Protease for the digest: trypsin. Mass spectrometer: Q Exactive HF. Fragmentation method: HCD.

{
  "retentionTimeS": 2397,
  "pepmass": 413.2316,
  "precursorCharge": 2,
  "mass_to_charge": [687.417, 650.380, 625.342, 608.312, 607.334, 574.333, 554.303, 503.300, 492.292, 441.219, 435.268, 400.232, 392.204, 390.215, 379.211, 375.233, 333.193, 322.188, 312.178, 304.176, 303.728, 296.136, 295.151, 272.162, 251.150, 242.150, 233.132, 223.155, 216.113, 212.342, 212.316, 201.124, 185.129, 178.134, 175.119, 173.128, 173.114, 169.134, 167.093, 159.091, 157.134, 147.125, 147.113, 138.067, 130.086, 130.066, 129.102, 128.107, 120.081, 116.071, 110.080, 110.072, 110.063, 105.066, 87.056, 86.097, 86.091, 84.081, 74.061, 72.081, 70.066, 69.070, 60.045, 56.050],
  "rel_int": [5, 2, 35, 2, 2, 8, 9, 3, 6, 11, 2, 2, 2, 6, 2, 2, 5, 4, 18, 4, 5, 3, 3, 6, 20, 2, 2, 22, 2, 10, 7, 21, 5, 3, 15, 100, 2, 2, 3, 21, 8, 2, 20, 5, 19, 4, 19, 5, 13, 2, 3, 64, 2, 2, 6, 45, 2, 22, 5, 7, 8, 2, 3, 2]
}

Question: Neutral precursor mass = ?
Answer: A neutral mass of 824.449 Da follows from (m/z − 1.00728) × 2.

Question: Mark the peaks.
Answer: 175.119 (y1 +R); 312.178 (y2 +H); 441.219 (y3 +E); 554.303 (y4 +L); 625.342 (y5 +A); 201.124 (b2 +SI); 272.162 (b3 +A); 295.151 (y2-NH3); 607.334 (y5-H2O); 608.312 (y5-NH3); 60.045 (a1); 173.128 (a2); 157.134 (IA-CO internal); 185.129 (IA internal); 86.097 (imm. L/I); 110.072 (imm. H)

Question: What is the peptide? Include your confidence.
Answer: SIALEHR
Probability correct: 0.98
Competing matches: none

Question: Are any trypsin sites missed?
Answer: Missed cleavages: none.

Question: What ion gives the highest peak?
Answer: At m/z 173.128 the ion is a2, which denotes the first 2 residues (SI), charge 1+, minus CO.

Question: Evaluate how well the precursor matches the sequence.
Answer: Taking 413.2325 as the calculated m/z, the error equals -2.2 ppm.